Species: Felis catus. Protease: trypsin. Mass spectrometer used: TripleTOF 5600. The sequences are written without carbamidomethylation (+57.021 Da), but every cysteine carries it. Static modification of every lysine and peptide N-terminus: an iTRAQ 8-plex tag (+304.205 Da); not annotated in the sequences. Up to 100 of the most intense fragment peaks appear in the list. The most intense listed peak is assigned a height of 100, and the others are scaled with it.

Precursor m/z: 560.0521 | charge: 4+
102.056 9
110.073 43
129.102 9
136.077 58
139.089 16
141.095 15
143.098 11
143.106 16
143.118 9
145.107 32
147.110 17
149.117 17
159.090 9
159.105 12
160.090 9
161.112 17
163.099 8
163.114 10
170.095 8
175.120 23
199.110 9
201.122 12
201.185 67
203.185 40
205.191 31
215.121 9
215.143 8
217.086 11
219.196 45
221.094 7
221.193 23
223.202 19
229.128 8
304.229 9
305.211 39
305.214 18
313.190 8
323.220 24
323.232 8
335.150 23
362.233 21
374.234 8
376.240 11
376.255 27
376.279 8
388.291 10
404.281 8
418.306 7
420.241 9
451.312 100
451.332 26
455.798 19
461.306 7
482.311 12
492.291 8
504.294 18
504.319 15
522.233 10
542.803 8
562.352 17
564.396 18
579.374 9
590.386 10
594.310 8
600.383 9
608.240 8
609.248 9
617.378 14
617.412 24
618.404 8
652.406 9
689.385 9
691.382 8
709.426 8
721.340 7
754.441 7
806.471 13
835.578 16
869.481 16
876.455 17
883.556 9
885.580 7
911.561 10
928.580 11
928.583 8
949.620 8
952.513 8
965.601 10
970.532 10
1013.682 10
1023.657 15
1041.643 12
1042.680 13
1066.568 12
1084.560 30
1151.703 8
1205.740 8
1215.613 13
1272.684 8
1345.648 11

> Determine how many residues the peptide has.
Residues: 14.

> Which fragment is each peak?
immonium E at 102.056, immonium H at 110.073, cleaved tag at 305.211, b1 at 376.255, y1 at 451.312, y2 at 564.396, b4 at 754.441, b5 at 869.481, b6-H2O at 952.513, b6 at 970.532, b7-H2O at 1066.568, b7 at 1084.560, b8 at 1215.613

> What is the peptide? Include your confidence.
AQLHDTNMELTDLK, probability 90%

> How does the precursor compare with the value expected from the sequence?
Theory gives m/z 560.0568; the error is then -8.5 ppm.

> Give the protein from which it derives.
Protein phosphatase 1 regulatory subunit (PPP1R12A, A0ABI7X3W1), residues 947 to 960.

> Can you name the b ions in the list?
b1, b4, b5, b6, b7 and b8.

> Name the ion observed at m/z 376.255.
m/z 376.255 = b1; the first residue (A), charge 1+.